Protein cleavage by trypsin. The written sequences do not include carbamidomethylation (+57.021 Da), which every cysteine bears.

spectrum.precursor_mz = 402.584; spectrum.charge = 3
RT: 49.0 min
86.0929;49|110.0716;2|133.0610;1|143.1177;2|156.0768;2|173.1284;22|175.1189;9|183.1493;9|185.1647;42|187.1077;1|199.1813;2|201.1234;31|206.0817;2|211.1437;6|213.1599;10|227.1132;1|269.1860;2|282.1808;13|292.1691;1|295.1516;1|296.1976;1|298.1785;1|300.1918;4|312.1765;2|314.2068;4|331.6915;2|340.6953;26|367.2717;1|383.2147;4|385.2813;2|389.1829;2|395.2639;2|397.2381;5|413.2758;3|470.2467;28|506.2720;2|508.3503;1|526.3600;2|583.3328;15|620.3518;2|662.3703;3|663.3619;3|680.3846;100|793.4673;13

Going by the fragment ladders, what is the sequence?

Precursor m/z = 402.584, charge = 3+, neutral mass = 1204.730 Da.

y series, C-terminal end first, starting from the mass of water plus a proton (19.018):
y1 175.1189: +156.1011 = R
y2 312.1765: +137.0576 = H
y3 383.2147: +71.0382 = A
y4 470.2467: +87.0320 = S
y5 583.3328: +113.0861 = L/I
y6 680.3846: +97.0518 = P
y7 793.4673: +113.0827 = L/I
The whole peptide (MH+) lies 412.27 above the last y ion, matching an unresolved gap

The b-ion series, read from the N-terminus, with a start of 1.007 (one proton):
b2 213.1599: +212.1526 = a mass that would fit L/I + V
b3 300.1918: +87.0319 = S
b4 413.2758: +113.0840 = L/I
b5 526.3600: +113.0842 = L/I

What the steps support is {212.1526}SLLPLSAHR; they leave the rest open. L is written for L/I.

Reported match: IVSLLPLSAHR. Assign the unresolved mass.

212.1526 Da is IV, whose residues add up to 212.152.
Peptide mass: 1204.729 Da (calculated).

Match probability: 99%
Fragment ions:
ion	m/z
y1	175.1189
y2	312.1765
y3	383.2147
y4	470.2467
y5	583.3328
y5^2	292.1691
y6	680.3846
y6^2	340.6953
y7	793.4673
y7^2	397.2381
b2	213.1599
b3	300.1918
b4	413.2758
b5	526.3600
y2-17	295.1516
y4-17^2	227.1132
y6-18	662.3703
y6-17	663.3619
y6-18^2	331.6915
b3-18	282.1808
b4-18	395.2639
b5-18	508.3503
a2	185.1647
a4	385.2813
internal SL-28	173.1284
internal LP-28	183.1493
internal VS	187.1077
internal SL	201.1234
internal LP	211.1437
internal SLL-18	296.1976
internal PLS	298.1785
internal SLL	314.2068
internal PLSAH	506.2720
immonium H	110.0716